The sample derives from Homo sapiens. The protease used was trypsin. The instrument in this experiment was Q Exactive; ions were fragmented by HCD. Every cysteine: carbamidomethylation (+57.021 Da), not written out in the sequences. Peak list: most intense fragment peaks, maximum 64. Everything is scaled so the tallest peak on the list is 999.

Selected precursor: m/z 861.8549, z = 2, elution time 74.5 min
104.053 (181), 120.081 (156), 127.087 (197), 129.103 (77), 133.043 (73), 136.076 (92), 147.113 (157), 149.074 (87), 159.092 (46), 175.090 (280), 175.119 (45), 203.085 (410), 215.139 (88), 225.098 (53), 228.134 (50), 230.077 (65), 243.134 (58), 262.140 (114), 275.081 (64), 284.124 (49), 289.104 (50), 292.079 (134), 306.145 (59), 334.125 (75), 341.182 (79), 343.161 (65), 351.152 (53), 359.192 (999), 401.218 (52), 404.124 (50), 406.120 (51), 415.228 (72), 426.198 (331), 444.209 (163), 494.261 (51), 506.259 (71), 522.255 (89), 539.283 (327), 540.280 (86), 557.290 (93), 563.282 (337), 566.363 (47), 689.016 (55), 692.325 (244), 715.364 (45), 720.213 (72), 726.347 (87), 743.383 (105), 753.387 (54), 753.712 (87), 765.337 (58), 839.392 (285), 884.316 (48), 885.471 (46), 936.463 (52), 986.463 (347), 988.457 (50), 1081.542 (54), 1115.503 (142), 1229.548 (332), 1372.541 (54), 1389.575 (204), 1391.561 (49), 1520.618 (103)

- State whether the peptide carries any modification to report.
  No, none to report.

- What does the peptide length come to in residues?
  The peptide is 14 residues long.

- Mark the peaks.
  104.053,imm M
120.081,imm F
129.103,y1-H2O
133.043,imm C(cam)
147.113,y1
175.090,a2
203.085,b2
262.140,y2
275.081,internal-CN
292.079,internal-MC
334.125,b3
341.182,y3-H2O
359.192,y3
404.124,internal-CNE
406.120,internal-MCN
506.259,y4
563.282,y5
692.325,y6
720.213,b6-NH3
839.392,y7
884.316,b7
986.463,y8
1115.503,y9
1229.548,y10
1372.541,y11-NH3
1389.575,y11
1520.618,y12

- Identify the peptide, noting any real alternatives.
  AMMCNEFFEGFPDK, probability 0.99

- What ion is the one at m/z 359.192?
  The peak at m/z 359.192 is y3: the last 3 residues (PDK), charge 1+.